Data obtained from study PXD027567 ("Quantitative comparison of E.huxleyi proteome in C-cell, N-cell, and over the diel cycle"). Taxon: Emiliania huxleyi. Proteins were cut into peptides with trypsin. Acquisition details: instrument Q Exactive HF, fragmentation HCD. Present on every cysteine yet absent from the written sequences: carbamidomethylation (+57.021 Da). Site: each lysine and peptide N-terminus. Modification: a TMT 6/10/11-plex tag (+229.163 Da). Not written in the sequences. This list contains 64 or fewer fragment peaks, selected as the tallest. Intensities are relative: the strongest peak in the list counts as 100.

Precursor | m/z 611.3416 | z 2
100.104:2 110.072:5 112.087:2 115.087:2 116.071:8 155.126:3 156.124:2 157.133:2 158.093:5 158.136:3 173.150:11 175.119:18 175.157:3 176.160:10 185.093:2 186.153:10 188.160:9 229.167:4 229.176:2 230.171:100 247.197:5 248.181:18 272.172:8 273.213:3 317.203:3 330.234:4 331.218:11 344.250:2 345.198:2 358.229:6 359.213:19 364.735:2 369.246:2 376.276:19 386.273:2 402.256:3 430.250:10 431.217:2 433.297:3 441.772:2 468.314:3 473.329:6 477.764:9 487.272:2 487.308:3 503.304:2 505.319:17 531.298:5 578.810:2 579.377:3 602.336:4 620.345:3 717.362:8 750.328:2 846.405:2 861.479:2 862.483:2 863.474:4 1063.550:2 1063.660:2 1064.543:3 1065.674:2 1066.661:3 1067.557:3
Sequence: EATADEK (99%)
Molecular formula: C46[13C]8H90N10[15N]2O19 | Calculated monoisotopic mass: 1220.6654 Da | Intensity explained: 50% | Backbone bonds with an ion: 6 of 6 | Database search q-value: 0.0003 | Stretches of unproven order: none
Labelled peaks: whole tag (230.17), b1 (359.21), y1 (376.28), y2 (505.32), a1 (331.22), b2 (430.25), b5 (717.36), b3 (531.30), b4 (602.34), y6 (863.47), y3 (620.35), a2 (402.26), y2-H2O (487.31), b6 (846.41), a3 (503.30)